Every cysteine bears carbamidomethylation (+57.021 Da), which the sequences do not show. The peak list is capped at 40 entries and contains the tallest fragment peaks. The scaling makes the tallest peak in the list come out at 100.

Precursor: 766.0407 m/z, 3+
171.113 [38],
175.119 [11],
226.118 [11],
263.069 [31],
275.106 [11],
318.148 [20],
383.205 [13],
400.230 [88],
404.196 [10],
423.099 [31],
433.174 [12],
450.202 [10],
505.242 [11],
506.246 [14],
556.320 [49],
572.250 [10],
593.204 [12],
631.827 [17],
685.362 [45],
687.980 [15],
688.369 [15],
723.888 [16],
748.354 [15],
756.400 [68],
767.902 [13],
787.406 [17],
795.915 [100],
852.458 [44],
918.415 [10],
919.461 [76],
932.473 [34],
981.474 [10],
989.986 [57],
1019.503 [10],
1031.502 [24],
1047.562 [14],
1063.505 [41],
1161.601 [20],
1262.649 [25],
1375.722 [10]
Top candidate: AVM(ox)DCLGSALTNKYAEGVPGAR
Confidence in the match: 99%
Could also be: none found
PTMs: oxidation on M3
Monoisotopic mass: 2295.0988 Da
Precursor mass error: +0.7 ppm
Backbone bonds with an ion: 16 of 21
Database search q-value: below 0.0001
Protein: Serine hydroxymethyltransferase (SHMT2, D8LFD6)
Organism: Ectocarpus siliculosus
Neutral mass: 2295.100 Da
What each peak is:
171.113 [38] (b2),
175.119 [11] (y1),
226.118 [11] (internal-PGA),
263.069 [31] (internal-M(ox)D),
275.106 [11] (none),
318.148 [20] (b3),
383.205 [13] (y4-NH3),
400.230 [88] (y4),
404.196 [10] (none),
423.099 [31] (internal-M(ox)DC),
433.174 [12] (b4),
450.202 [10] (none),
505.242 [11] (none),
506.246 [14] (none),
556.320 [49] (y6),
572.250 [10] (none),
593.204 [12] (b5),
631.827 [17] (y12 2+),
685.362 [45] (y7),
687.980 [15] (none),
688.369 [15] (y13 2+),
723.888 [16] (y14 2+),
748.354 [15] (none),
756.400 [68] (y8),
767.902 [13] (none),
787.406 [17] (y16-NH3 2+),
795.915 [100] (y16 2+),
852.458 [44] (y17 2+),
918.415 [10] (none),
919.461 [76] (y9),
932.473 [34] (y18 2+),
981.474 [10] (y19-NH3 2+),
989.986 [57] (y19 2+),
1019.503 [10] (none),
1031.502 [24] (y20-CH4SO 2+),
1047.562 [14] (y10),
1063.505 [41] (y20 2+),
1161.601 [20] (y11),
1262.649 [25] (y12),
1375.722 [10] (y13)

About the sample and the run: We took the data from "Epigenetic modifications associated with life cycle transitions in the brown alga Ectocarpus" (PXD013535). Taxonomy: Ectocarpus siliculosus. Conditions of this sample: strain: Ec32; material: histones from isolated nuclei; extract: acid-extracted histones, SDS-PAGE gel band, protease digest. The proteins had been digested by trypsin. Data were collected with HCD fragmentation on Q Exactive HF-X.